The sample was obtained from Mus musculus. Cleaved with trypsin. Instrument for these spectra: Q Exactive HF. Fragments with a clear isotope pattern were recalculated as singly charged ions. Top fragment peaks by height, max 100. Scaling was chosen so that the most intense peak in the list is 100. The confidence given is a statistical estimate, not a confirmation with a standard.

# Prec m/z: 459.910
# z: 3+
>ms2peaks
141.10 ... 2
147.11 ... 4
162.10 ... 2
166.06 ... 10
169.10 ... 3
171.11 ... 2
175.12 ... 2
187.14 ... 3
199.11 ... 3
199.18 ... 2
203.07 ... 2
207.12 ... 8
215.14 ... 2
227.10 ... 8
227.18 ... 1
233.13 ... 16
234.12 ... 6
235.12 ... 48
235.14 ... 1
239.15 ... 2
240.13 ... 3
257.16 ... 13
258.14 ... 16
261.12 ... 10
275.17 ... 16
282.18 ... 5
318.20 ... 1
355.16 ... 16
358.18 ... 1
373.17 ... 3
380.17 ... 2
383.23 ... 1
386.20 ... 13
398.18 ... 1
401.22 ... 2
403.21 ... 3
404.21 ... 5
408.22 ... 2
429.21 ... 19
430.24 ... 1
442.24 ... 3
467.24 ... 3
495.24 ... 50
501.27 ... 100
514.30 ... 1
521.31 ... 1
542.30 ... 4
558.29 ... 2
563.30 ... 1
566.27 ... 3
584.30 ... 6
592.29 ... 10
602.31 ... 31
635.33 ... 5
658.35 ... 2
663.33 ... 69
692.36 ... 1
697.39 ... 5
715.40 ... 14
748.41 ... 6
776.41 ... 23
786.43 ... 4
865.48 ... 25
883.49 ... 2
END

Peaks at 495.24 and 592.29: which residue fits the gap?
Observed difference: 97.05. Matching residue: proline (P). Residue mass: 97.05.

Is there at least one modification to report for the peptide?
None to report.

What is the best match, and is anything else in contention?
PHPYPALTPEQK (0.99)

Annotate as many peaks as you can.
y4 = 501.27, b6 = 663.33, b4 = 495.24, b2 = 235.12, y5 = 602.31, y8-H2O = 865.48, b7 = 776.41, PYPA internal = 429.21, PY-CO internal = 233.13, PEQ internal = 355.16, y2 = 275.17, y2-NH3 = 258.14, y6 = 715.40, y2-H2O = 257.16, y3-H2O = 386.20, PY internal = 261.12, b5 = 592.29, a2 = 207.12, PE internal = 227.10, y5-H2O = 584.30, a7 = 748.41, y6-H2O = 697.39, y3 = 404.21, PAL internal = 282.18, a6 = 635.33, PYPAL internal = 542.30, y7 = 786.43, y1 = 147.11, LT-CO internal = 187.14, PA internal = 169.10, y8 2+ = 442.24, a4 = 467.24, TP internal = 199.11, PA-CO internal = 141.10, TP-CO internal = 171.11, LT internal = 215.14, y8 = 883.49, HPY internal = 398.18, y10-H2O 2+ = 563.30, PALT internal = 383.23, PYP internal = 358.18

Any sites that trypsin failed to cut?
Count: 0.

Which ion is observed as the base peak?
The ion y4 gives the peak at m/z 501.27; it corresponds to the last 4 residues (PEQK), charge 1+.